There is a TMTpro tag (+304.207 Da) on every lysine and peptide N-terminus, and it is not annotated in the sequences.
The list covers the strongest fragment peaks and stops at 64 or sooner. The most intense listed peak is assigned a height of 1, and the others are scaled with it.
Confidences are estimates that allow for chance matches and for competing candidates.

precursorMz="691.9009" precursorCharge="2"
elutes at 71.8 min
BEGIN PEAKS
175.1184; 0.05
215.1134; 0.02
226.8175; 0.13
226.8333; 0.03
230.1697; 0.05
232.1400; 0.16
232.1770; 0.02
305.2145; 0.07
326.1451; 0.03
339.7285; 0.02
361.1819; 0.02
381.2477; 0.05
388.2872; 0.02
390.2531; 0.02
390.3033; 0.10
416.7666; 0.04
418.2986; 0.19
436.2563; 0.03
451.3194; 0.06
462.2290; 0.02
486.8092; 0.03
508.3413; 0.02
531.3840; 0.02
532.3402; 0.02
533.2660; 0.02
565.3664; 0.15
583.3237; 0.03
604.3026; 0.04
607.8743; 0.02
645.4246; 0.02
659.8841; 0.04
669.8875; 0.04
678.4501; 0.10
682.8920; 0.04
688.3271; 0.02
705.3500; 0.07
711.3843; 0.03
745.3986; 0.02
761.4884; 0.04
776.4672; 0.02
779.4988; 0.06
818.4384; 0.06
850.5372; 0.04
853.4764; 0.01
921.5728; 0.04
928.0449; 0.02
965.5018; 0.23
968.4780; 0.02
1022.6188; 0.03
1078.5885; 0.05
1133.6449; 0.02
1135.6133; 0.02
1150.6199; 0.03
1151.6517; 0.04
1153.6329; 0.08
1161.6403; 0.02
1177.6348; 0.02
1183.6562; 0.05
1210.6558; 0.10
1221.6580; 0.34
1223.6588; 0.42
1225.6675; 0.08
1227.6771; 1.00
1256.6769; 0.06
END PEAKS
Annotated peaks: y1 at 175.1184 | y2-17 at 215.1134 | y2 at 232.1400 | whole tag at 305.2145 | y3 at 361.1819 | a1 at 390.3033 | b1 at 418.2986 | y4 at 462.2290 | y5 at 533.2660 | b2 at 565.3664 | y6 at 604.3026 | b3 at 678.4501 | precursor-18^2+ at 682.8920 | y7-17 at 688.3271 | y7 at 705.3500 | b4-18 at 761.4884 | b4 at 779.4988 | y8 at 818.4384 | b5 at 850.5372 | b6 at 921.5728 | y9 at 965.5018 | b7 at 1022.6188 | b8-18 at 1133.6449 | b8 at 1151.6517
Proposed sequence: LFITAATEGR (prob. 99%)
Mods: only the fixed ones
Molecular formula: C56[13C]7H104N14[15N]2O18
Theoretical neutral mass: 1381.7890 Da
Intensity explained: 35%
Bond coverage: 9 of 9

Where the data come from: Enzyme used for proteolysis: trypsin. Which instrument? Orbitrap Fusion Lumos.